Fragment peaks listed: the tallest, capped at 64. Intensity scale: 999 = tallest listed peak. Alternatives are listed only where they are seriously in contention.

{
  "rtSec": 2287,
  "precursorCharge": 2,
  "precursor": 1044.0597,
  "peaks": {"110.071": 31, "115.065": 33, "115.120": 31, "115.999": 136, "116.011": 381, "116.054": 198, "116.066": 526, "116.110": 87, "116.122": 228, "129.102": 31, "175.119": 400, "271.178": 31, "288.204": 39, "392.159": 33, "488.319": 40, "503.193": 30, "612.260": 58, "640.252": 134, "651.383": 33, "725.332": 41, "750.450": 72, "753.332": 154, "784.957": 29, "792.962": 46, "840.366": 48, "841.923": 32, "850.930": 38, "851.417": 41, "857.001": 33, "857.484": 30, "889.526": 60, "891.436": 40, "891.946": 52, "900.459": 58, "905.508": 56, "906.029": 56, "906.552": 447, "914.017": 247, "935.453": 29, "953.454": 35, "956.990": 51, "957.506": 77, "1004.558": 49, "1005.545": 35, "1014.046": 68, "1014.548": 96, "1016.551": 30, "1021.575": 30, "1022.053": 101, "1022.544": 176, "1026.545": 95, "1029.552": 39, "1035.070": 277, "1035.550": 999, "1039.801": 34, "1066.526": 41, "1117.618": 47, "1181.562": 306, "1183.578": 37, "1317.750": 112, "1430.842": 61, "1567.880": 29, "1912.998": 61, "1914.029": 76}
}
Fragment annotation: 175.12 y1+, 288.20 y2+, 488.32 y4+, 651.38 y5+, 750.45 y6+, 906.55 y7+, 1021.58 y8+, 792.96 y13++, 857.00 y14++, 914.02 y15++, 503.19 b4+, 640.25 b5+, 753.33 b6+, 840.37 b7+, 953.45 b8+, 1066.53 b9+, 1181.56 b10+, 850.93 b14++, 900.46 b15++, 1913.00 b16+, 956.99 b16++, 271.18 y2-NH3+, 889.53 y7-NH3+, 1004.56 y8-NH3+, 1317.75 y11-NH3+, 1430.84 y12-NH3+, 1567.88 y13-NH3+, 905.51 y15-NH3++, 841.92 b14-H2O++, 891.95 b15-NH3++, 612.26 a5+, 1035.55 precursor-NH3++, 110.07 immonium H
Suggested sequence: MENQHLSLLDRVYTVLR
P(correct): 0.99
Elemental formula: C91H151N27O27S | Theoretical neutral mass: 2086.0993 Da | Error: +2.6 ppm | Intensity explained: 55% | Backbone bonds with an ion: 15 of 16 | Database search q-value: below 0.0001 | Source protein: YbjN domain-containing protein (Amuc_1940, B2UNN7) | Position in protein: 1-17 | Protein's organism: Akkermansia muciniphila | Observed mass: 2086.105 Da | Stretches of unproven order: M1-E2

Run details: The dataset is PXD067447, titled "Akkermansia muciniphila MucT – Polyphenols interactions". Sample species: Akkermansia muciniphila ATCC BAA-835. The sample: strain: MucT (ATCC BAA-835); material: cells; medium: basal medium; treatment: vehicle control; time: 12 h. The protease here was trypsin. The peptide ions were fragmented by HCD; the mass spectrometer was Orbitrap Exploris 480.